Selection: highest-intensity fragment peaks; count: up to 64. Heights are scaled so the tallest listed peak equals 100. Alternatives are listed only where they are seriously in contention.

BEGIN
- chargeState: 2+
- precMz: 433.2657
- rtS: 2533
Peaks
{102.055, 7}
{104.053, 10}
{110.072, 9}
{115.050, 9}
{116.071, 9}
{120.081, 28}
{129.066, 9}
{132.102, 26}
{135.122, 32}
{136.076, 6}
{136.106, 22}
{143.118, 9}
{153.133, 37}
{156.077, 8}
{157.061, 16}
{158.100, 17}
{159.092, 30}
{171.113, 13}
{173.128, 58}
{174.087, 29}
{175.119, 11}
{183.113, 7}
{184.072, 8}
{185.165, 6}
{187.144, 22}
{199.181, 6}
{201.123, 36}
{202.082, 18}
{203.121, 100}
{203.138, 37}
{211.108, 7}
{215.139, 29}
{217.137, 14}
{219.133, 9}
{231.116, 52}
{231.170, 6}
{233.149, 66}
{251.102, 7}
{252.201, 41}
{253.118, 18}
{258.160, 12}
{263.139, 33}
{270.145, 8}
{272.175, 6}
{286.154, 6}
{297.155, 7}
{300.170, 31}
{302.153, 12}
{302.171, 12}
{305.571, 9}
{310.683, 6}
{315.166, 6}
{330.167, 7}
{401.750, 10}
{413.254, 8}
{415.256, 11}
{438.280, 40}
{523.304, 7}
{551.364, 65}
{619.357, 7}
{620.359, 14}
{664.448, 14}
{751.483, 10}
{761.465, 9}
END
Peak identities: 551.364 (y4), 252.201 (y2), 438.280 (y3), 153.133 (y1), 135.122 (y1-H2O), 159.092 (immonium W), 174.087 (a2), 136.106 (y1-NH3), 202.082 (b2), 664.448 (y5), 751.483 (y6), 184.072 (b2-H2O), 413.254 (int(LLW)), 297.155 (b3-H2O), 315.166 (b3)
Interpretation: NSLLWVK[Label:13C(6)]
Certainty: uncertain, 50%
Other possibilities: NSILWVK[Label:13C(6)] - uncertain, 50%
The sequence fits with Ile and with Leu.

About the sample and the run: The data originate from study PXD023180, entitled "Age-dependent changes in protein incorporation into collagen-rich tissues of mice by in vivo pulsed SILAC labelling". The material is from Mus musculus. Sample details: treatment: pulsed SILAC heavy lysine diet. Digested with trypsin. These are HCD spectra.